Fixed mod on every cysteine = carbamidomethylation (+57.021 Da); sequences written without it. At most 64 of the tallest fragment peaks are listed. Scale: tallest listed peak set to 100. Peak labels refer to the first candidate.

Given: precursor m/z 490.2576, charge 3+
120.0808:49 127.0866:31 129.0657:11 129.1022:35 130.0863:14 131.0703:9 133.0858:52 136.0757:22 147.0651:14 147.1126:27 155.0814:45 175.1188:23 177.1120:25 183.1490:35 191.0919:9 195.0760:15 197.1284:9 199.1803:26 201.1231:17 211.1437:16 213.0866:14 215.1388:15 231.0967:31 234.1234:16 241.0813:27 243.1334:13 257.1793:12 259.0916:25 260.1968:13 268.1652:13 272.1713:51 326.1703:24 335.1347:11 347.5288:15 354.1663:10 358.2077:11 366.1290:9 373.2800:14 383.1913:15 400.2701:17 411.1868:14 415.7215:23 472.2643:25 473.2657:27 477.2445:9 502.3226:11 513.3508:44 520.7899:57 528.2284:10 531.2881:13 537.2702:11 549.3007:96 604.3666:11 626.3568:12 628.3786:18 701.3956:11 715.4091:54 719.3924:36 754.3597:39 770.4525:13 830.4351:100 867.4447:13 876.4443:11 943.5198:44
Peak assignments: 175.1188 y1 +R; 272.1713 y2 +P; 400.2701 y3 +K; 513.3508 y4 +L; 257.1793 y4^2+; 628.3786 y5 +D; 715.4091 y6 +S; 358.2077 y6^2+; 830.4351 y7 +D; 415.7215 y7^2+; 943.5198 y8 +L; 472.2643 y8^2+; 520.7899 y9^2+ +P; 549.3007 y10^2+ +G; 259.0916 b2 +EE; 754.3597 b7; 241.0813 b2-18; 354.1663 b3-18; 411.1868 b4-18; 231.0967 a2; 127.0866 int GP-28; 155.0814 int GP; 183.1490 int PL-28; 211.1437 int PL; 215.1388 int EI-28; 243.1334 int EI; 268.1652 int IGP; 326.1703 int PLD; 383.1913 int GPLD; 528.2284 int PLDSD
Possible sequences:
* EEIGPLDSDLKPR (confidence 0.99)
Modified residues: none | Theoretical neutral mass: 1467.7569 Da | Matched intensity: 61% | From protein: Retinoid-inducible serine carboxypeptidase (SCPEP1, Q9HB40) | Taxon: Homo sapiens | Precursor neutral mass: 1467.751 Da | Stretches of unproven order: none

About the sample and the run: Taxon: Homo sapiens. Sample conditions: run type: fraction series; strain: HEK293; material: cells; dose: 250 µg peptide; fraction: 02. How were the ions fragmented? By HCD.